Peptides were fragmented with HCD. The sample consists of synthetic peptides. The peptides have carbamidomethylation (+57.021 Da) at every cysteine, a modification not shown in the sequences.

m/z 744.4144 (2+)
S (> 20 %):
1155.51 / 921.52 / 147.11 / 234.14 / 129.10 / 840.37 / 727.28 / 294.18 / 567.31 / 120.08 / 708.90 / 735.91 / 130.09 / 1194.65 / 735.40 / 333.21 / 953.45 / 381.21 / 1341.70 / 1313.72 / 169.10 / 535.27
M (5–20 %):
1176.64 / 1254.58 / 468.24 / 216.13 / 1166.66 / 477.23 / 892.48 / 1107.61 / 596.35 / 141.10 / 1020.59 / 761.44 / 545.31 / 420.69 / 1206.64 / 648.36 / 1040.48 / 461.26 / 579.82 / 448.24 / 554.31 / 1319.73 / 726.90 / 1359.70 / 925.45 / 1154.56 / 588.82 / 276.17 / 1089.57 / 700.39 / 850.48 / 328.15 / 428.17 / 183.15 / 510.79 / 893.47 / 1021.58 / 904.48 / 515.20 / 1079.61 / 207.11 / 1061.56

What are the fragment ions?
120.08: Imm-F
129.10: y1-H2O
130.09: y1-NH3
141.10: a2
147.11: y1
169.10: b2
276.17: y2-H2O
294.18: y2
381.21: y3
461.26: b9++
468.24: y4
510.79: b10++
545.31: b11-H2O++
554.31: b11++
567.31: y5
588.82: b12-H2O++
596.35: b6
700.39: y13-NH3++
708.90: y13++
735.40: parent-H2O++
735.91: parent-NH3++
892.48: y8
904.48: b9-NH3
921.52: b9
1020.59: b10
1079.61: a11
1107.61: b11
1166.66: a12
1176.64: b12-H2O
1194.65: b12
1206.64: y11
1319.73: y12

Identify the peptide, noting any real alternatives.
APLGTRPLDVSSFK [99%]

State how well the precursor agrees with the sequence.
With a calculated m/z of 744.4145, the error comes to -0.1 ppm.

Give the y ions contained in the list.
y1, y2, y3, y4, y5, y8, y11, y12 and y13.

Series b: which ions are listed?
b2, b6, b9, b10, b11 and b12.

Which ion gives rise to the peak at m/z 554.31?
Ion: b11++. m/z: 554.31. Corresponds to the first 11 residues (APLGTRPLDVS), charge 2+.